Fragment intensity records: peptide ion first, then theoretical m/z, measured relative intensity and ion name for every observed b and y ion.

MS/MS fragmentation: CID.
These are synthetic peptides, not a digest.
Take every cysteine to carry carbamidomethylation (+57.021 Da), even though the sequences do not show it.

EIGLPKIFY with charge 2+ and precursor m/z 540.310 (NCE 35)
(182.081, 130) y1
(243.134, 40) b2
(300.155, 20) b3
(329.150, 100) y2
(334.194, 10) y5²⁺
(413.239, 90) b4
(449.773, 30) b8²⁺
(667.381, 999) y5
(751.471, 20) b7
(837.487, 150) y7
(898.540, 70) b8

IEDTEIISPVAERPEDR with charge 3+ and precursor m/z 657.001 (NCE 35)
(243.134, 90) b2
(290.146, 10) y2
(358.161, 50) b3
(459.209, 50) b4
(534.775, 50) y9²⁺
(578.291, 410) y10²⁺
(588.251, 150) b5
(634.833, 689) y11²⁺
(691.375, 629) y12²⁺
(701.335, 140) b6
(755.897, 240) y13²⁺
(806.420, 180) y14²⁺
(814.419, 60) b7
(863.934, 999) y15²⁺
(928.455, 130) y16²⁺

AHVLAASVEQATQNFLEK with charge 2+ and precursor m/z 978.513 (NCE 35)
(308.172, 110) b3
(389.239, 80) y3
(421.256, 70) b4
(492.293, 200) b5
(536.308, 110) y4
(539.288, 10) b11²⁺
(563.330, 310) b6
(589.812, 30) b12²⁺
(604.301, 10) y10²⁺
(650.362, 450) b7
(653.836, 10) y11²⁺
(697.352, 30) y12²⁺
(710.863, 10) b14²⁺
(732.870, 80) y13²⁺
(749.430, 380) b8
(768.389, 20) y14²⁺
(778.409, 190) y6
(784.397, 30) b15²⁺
(840.939, 50) b16²⁺
(874.465, 40) y16²⁺
(878.473, 410) b9
(879.457, 490) y7
(905.460, 350) b17²⁺
(942.994, 100) y17²⁺
(950.494, 589) y8
(1006.532, 250) b10
(1077.569, 420) b11
(1078.553, 470) y9
(1178.616, 170) b12
(1207.595, 999) y10
(1306.664, 529) y11
(1393.696, 619) y12
(1420.718, 130) b14
(1464.733, 380) y13
(1535.770, 270) y14
(1567.786, 180) b15
(1648.854, 230) y15
(1680.870, 120) b16
(1747.922, 100) y16
(1809.913, 40) b17

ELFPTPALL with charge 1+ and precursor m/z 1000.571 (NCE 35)
(390.202, 30) b3
(413.276, 440) y4
(514.324, 30) y5
(588.303, 60) b5
(611.376, 999) y6
(756.393, 220) b7
(758.445, 460) y7
(869.477, 689) b8

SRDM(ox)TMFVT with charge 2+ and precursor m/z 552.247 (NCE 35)
(219.134, 50) y2
(366.202, 30) y3
(443.183, 80) b7²⁺
(492.717, 999) b8²⁺
(738.291, 90) b6
(885.359, 150) b7
(984.428, 90) b8

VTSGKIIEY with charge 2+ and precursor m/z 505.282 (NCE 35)
(182.081, 285) y1
(201.123, 128) b2
(293.682, 14) b6²⁺
(311.124, 71) y2
(405.224, 86) y7²⁺
(414.745, 999) b8²⁺
(424.208, 57) y3
(455.748, 29) y8²⁺
(473.272, 14) b5
(586.356, 29) b6
(665.387, 29) y5
(699.440, 185) b7
(722.408, 29) y6
(809.440, 528) y7
(828.483, 342) b8
(910.488, 29) y8

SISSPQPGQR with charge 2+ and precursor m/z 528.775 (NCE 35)
(175.119, 40) y1
(201.123, 300) b2
(288.155, 90) b3
(303.178, 10) y2
(341.685, 450) y6²⁺
(360.199, 20) y3
(375.187, 100) b4
(385.201, 110) y7²⁺
(428.717, 440) y8²⁺
(457.252, 949) y4
(472.240, 10) b5
(485.259, 10) y9²⁺
(585.310, 50) y5
(600.299, 410) b6
(682.363, 899) y6
(769.395, 220) y7
(856.427, 999) y8
(882.432, 70) b9

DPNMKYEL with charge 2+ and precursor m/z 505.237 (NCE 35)
(213.087, 137) b2
(261.145, 63) y2
(276.655, 32) y4²⁺
(293.636, 21) b5²⁺
(327.130, 116) b3
(342.175, 11) y5²⁺
(375.168, 32) b6²⁺
(399.197, 263) y6²⁺
(424.208, 105) y3
(439.689, 757) b7²⁺
(447.723, 841) y7²⁺
(458.170, 305) b4
(552.303, 536) y4
(586.265, 95) b5
(683.343, 315) y5
(749.329, 200) b6
(797.386, 368) y6
(878.371, 999) b7

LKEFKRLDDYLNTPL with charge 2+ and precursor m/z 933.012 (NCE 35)
(330.202, 20) y3
(646.392, 10) b5
(654.851, 10) b10²⁺
(711.393, 50) b11²⁺
(720.393, 40) y6
(747.901, 10) y12²⁺
(768.414, 130) b12²⁺
(802.493, 40) b6
(812.422, 20) y13²⁺
(818.938, 999) b13²⁺
(835.420, 10) y7
(867.465, 70) b14²⁺
(876.470, 30) y14²⁺
(915.577, 70) b7
(1030.604, 160) b8
(1145.631, 220) b9
(1219.632, 20) y10
(1308.695, 50) b10
(1421.779, 60) b11
(1494.795, 20) y12
(1535.822, 50) b12
(1636.869, 50) b13

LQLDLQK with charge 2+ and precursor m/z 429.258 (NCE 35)
(147.113, 10) y1
(242.150, 350) b2
(355.234, 50) b3
(372.716, 40) y6²⁺
(388.255, 40) y3
(470.261, 20) b4
(503.282, 110) y4
(616.366, 999) y5
(711.404, 30) b6
(744.425, 60) y6

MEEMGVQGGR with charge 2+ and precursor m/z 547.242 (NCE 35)
(175.119, 20) y1
(232.140, 40) y2
(261.090, 440) b2
(289.162, 320) y3
(352.679, 10) y7²⁺
(390.133, 450) b3
(417.220, 679) y4
(481.722, 60) y9²⁺
(516.289, 779) y5
(521.173, 320) b4
(573.310, 869) y6
(578.195, 80) b5
(677.263, 300) b6
(704.351, 569) y7
(805.322, 270) b7
(833.393, 999) y8
(862.343, 30) b8
(919.365, 20) b9
(962.436, 110) y9

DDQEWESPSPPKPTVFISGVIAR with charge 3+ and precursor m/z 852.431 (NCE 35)
(358.227, 10) y7²⁺
(359.120, 50) b3
(458.309, 20) y4
(488.162, 90) b4
(515.330, 200) y5
(580.345, 80) y11²⁺
(602.362, 310) y6
(644.393, 20) y12²⁺
(674.242, 140) b5
(692.919, 40) y13²⁺
(715.446, 240) y7
(741.446, 639) y14²⁺
(747.331, 10) b13²⁺
(784.962, 150) y15²⁺
(797.855, 30) b14²⁺
(803.284, 260) b6
(833.488, 999) y16²⁺
(862.515, 240) y8
(877.004, 799) y17²⁺
(890.316, 240) b7
(920.923, 210) b16²⁺
(941.525, 529) y18²⁺
(961.583, 50) y9
(977.465, 260) b17²⁺
(987.369, 20) b8
(1020.981, 210) b18²⁺
(1034.565, 529) y19²⁺
(1049.492, 40) b19²⁺
(1062.631, 10) y10
(1074.401, 220) b9
(1099.086, 330) y20²⁺
(1155.568, 60) b21²⁺
(1159.683, 170) y11
(1163.115, 60) y21²⁺
(1171.454, 10) b10
(1191.087, 30) b22²⁺
(1396.602, 30) b12

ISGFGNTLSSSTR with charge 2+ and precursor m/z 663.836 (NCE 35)
(201.123, 40) b2
(258.145, 50) b3
(276.167, 70) y2
(363.199, 150) y3
(376.201, 20) y7²⁺
(405.213, 110) b4
(433.222, 10) y8²⁺
(450.231, 370) y4
(462.235, 70) b5
(535.267, 90) y10²⁺
(537.263, 999) y5
(563.778, 779) y11²⁺
(576.278, 90) b6
(607.294, 529) y12²⁺
(650.347, 490) y6
(677.325, 50) b7
(751.394, 330) y7
(790.409, 150) b8
(865.437, 270) y8
(877.441, 40) b9
(922.459, 829) y9
(964.473, 30) b10
(1051.505, 20) b11
(1069.527, 130) y10
(1126.549, 250) y11
(1152.553, 20) b12
(1213.581, 50) y12

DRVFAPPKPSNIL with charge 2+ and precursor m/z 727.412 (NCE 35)
(272.135, 20) b2
(343.685, 20) b6²⁺
(371.204, 10) b3
(384.734, 120) y7²⁺
(446.261, 10) y4
(504.785, 10) b9²⁺
(518.272, 150) b4
(543.314, 350) y5
(548.301, 20) b10²⁺
(589.309, 999) b5
(605.322, 110) b11²⁺
(661.864, 310) b12²⁺
(669.898, 500) y12²⁺
(671.409, 140) y6
(686.362, 90) b6
(768.461, 40) y7
(783.415, 20) b7
(865.514, 559) y8
(911.510, 919) b8
(936.551, 40) y9
(1083.620, 10) y10
(1182.688, 30) y11
(1209.637, 20) b11